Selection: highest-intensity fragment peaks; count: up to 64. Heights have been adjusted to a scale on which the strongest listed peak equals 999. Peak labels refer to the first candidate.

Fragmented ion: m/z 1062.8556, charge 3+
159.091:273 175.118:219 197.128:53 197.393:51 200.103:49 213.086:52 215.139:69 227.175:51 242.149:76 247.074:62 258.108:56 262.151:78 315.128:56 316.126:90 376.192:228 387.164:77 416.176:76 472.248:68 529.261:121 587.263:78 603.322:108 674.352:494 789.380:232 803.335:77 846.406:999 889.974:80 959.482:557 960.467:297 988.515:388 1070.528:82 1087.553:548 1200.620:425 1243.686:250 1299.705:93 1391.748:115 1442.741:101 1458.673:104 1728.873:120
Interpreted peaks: 175.118 [y1], 262.151 [y2], 376.192 [y3], 603.322 [y5], 674.352 [y6], 789.380 [y7], 846.406 [y8], 959.482 [y9], 1087.553 [y10], 1200.620 [y11], 1442.741 [y13], 1728.873 [y17], 472.248 [b4], 587.263 [b5], 1458.673 [b13], 1070.528 [y10-NH3], 197.128 [int(IT-H2O)], 200.103 [int(AQ)], 215.139 [int(IT)], 227.175 [int(II)], 242.149 [int(IQ)], 258.108 [int(GAE)], 315.128 [int(DAQ)], 316.126 [int(WE)], 387.164 [int(WEA)], 416.176 [int(KDGD)], 159.091 [imm. W]
Peptide: DDLKDGDTVWEAITGGAEIIQLGDAQVNSR, probable
Theoretical neutral mass: 3185.5477 Da
Mass error: -0.8 ppm
Intensity explained: 77%
Cleavages seen: 14 of 29
Protein: Energy-dependent translational throttle protein EttA (ettA, Q5LW96)
Residues whose order the peaks leave open: D1-K4, G6-I13, T14-A17, E18-I19, Q26-V27

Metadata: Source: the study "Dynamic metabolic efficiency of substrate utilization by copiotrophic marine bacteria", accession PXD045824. The study covers Alteromonas macleodii and Ruegeria pomeroyi DSS-3. Experimental condition: strain: DSS-3; material: cells; medium: acetate. The sample was digested using trypsin. Instrument = Orbitrap Fusion.